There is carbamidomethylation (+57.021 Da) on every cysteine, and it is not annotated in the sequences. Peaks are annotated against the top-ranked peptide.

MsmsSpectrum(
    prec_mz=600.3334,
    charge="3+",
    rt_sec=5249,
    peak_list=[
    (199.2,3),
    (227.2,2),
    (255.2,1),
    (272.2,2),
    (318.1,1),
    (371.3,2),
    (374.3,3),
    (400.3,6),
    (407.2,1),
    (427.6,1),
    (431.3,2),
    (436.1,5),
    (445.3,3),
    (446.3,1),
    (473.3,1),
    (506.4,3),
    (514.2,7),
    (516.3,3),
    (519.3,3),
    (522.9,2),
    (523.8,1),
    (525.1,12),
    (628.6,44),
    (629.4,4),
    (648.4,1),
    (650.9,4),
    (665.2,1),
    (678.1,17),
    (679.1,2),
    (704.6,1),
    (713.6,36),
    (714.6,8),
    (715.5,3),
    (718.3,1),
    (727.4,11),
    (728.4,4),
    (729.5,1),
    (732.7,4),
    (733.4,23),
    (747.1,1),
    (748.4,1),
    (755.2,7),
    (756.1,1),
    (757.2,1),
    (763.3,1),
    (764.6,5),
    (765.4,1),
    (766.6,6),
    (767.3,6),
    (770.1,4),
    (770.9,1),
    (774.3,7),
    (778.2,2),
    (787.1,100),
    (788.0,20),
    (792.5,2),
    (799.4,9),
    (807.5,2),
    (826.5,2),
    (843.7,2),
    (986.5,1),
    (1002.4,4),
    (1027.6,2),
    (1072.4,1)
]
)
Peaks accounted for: 371.3 (y3 +VPR), 727.4 (y6 +EVQ), 628.6 (y11++), 678.1 (y12++ +V), 713.6 (y13++ +A), 787.1 (y14++ +M(ox)), 525.1 (y14+++), 843.7 (y15++ +I), 374.3 (b3 +LIM(ox)), 445.3 (b4 +A), 650.9 (b12++), 764.6 (b14++ +QV), 199.2 (a2), 728.4 (y6 isotope)
ID: LIM(ox)AVGDRTVEVQVPR
Conf.: 0.99
Other candidates: none
Modifications: oxidation on M3
Formula: C77H135N23O24S
Theoretical neutral mass: 1797.9771 Da
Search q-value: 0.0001
Measured neutral mass: 1797.978 Da
Residues whose order the peaks leave open: G6-V10, E11-V12, P15-R16

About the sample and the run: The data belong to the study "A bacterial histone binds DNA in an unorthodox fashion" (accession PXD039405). Conditions of this sample: organism: Bdellovibrio bacteriovorus; material: cells; extract: sucrose gradient top fraction (soluble cytosolic proteins); method: LTQ Orbitrap Velos, CID, 120 min stepped gradient. Proteolytic enzyme: trypsin. The technique used to fragment the peptides was CID. Fragment masses are of low resolution, good to about 0.5 m/z.